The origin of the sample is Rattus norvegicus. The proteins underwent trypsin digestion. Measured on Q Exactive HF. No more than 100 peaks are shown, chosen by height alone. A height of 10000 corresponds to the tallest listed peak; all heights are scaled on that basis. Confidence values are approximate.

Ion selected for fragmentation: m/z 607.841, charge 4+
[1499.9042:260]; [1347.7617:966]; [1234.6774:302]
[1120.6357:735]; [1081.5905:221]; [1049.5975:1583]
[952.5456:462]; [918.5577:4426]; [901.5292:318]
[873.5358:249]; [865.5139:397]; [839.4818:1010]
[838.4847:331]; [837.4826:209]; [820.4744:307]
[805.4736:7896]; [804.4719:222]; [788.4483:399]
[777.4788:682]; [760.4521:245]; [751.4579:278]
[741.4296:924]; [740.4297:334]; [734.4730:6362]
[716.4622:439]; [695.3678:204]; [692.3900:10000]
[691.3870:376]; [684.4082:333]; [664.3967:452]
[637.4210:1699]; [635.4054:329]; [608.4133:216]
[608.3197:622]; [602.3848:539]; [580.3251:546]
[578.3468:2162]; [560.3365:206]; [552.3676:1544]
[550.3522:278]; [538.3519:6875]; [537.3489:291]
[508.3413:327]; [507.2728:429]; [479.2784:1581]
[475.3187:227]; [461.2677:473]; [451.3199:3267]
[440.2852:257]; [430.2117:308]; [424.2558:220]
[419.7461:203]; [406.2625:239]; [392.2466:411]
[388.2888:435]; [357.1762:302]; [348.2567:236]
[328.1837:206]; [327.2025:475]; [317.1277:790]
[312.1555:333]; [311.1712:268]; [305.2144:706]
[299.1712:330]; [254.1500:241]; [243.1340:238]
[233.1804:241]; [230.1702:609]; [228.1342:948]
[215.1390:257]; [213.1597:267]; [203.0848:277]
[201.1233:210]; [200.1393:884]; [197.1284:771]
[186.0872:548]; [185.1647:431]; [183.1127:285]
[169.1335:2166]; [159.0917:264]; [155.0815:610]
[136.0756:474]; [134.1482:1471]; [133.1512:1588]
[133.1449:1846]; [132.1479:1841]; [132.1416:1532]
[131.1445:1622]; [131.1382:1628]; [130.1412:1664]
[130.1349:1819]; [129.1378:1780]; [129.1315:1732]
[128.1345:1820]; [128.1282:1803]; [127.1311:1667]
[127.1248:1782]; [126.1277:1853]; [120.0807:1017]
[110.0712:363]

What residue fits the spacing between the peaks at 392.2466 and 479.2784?
The spacing of 87.0318 matches serine (S), whose residue mass is 87.0320.

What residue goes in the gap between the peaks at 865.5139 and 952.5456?
The peaks are 87.0317 apart, matching serine (S) with residue mass 87.0320.

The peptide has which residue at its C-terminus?
Residue: lysine (K).

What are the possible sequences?
(tmtpro)-SSVNLLMANLESMPVSK(tmtpro)
Assignment confidence: 99%
Also possible: nothing close

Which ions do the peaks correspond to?
126.1277 reporter ion; 127.1248 reporter ion; 127.1311 reporter ion; 128.1282 reporter ion; 128.1345 reporter ion; 129.1315 reporter ion; 129.1378 reporter ion; 130.1349 reporter ion; 130.1412 reporter ion; 131.1382 reporter ion; 131.1445 reporter ion; 132.1416 reporter ion; 132.1479 reporter ion; 133.1449 reporter ion; 133.1512 reporter ion; 134.1482 reporter ion; 169.1335 int PV-CO; 186.0872 int AN; 197.1284 int PV; 200.1393 int NL-CO; 203.0848 int MA; 215.1390 int LE-CO; 228.1342 int NL; 243.1340 int LE; 299.1712 int ANL; 305.2144 tag ion; 317.1277 int MAN; 327.2025 int VNL; 357.1762 int NLE; 392.2466 b1; 424.2558 y5-H2O++; 430.2117 int LMAN; 440.2852 int VNLL; 451.3199 y1; 461.2677 b2-H2O; 479.2784 b2; 538.3519 y2; 550.3522 a3; 560.3365 b3-H2O; 578.3468 b3; 637.4210 y3; 664.3967 a4; 692.3900 b4; 716.4622 y4-H2O; 734.4730 y4; 777.4788 a5; 788.4483 b5-NH3; 805.4736 b5; 865.5139 y5; 901.5292 b6-NH3; 918.5577 b6; 952.5456 y6; 1049.5975 b7; 1081.5905 y7; 1120.6357 b8; 1234.6774 b9; 1347.7617 b10

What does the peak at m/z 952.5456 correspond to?
m/z 952.5456 is assigned as y6, that is, the last 6 residues (SMPVSK), charge 1+.

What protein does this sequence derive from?
Calcium-dependent secretion activator 1 (Cadps, Q62717), residues 343 to 359.

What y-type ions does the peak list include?
y1, y2, y3, y4, y5, y6 and y7.

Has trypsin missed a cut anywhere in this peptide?
Missed sites: 0.